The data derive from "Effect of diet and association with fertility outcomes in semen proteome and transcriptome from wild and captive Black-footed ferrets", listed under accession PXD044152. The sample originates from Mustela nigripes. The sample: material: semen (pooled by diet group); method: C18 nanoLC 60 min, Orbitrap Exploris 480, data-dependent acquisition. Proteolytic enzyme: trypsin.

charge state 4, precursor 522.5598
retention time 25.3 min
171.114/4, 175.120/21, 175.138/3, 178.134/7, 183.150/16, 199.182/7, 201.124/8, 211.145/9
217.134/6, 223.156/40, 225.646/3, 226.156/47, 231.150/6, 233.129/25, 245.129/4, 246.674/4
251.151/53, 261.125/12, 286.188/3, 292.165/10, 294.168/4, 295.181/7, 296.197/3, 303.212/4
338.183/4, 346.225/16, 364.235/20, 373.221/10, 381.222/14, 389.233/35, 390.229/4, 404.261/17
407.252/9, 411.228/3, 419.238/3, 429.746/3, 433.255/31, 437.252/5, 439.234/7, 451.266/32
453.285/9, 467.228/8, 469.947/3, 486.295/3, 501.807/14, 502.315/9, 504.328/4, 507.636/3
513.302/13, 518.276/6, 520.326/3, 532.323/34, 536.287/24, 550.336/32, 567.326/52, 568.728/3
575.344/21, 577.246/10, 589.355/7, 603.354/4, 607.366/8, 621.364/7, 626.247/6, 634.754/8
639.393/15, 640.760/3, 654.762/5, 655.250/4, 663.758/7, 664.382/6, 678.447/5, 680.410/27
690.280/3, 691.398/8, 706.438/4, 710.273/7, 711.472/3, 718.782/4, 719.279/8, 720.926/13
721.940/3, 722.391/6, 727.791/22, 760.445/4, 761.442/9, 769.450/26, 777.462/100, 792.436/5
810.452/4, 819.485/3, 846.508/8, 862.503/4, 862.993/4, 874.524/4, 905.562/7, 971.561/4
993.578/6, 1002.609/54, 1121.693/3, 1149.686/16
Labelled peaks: 175.120 [y1], 303.212 [y2], 404.261 [y3], 567.326 [y4], 680.410 [y5], 777.462 [y6], 389.233 [y6^2+], 905.562 [y7], 453.285 [y7^2+], 1002.609 [y8], 501.807 [y8^2+], 1149.686 [y9], 575.344 [y9^2+], 639.393 [y10^2+], 720.926 [y11^2+], 769.450 [y12^2+], 513.302 [y12^3+], 862.503 [y14^2+], 251.151 [b2], 364.235 [b3], 451.266 [b4], 550.336 [b5], 810.452 [b7], 469.947 [b12^3+], 507.636 [b13^3+], 286.188 [y2-NH3], 760.445 [y6-NH3], 346.225 [b3-H2O], 433.255 [b4-H2O], 217.134 [b4-H2O^2+], 532.323 [b5-H2O], 792.436 [b7-H2O], 223.156 [a2], 183.150 [int(PL-CO)], 201.124 [int(IS)], 211.145 [int(PL)], 226.156 [int(PK)], 233.129 [int(PY-CO)], 245.129 [int(FP)], 261.125 [int(PY)], 292.165 [int(YK)], 373.221 [int(KFP)], 439.234 [int(YKF)], 536.287 [int(PYKF)], 603.354 [int(PLYTK)]
Candidate peptides:
- HLISVPYKFPKPLYTKR - 0.99
Elemental formula: C102H159N25O22
Calculated monoisotopic mass: 2086.2092 Da
Error: +0.5 ppm
Bond coverage: 15 of 16
Residues the ladder does not order: H1-L2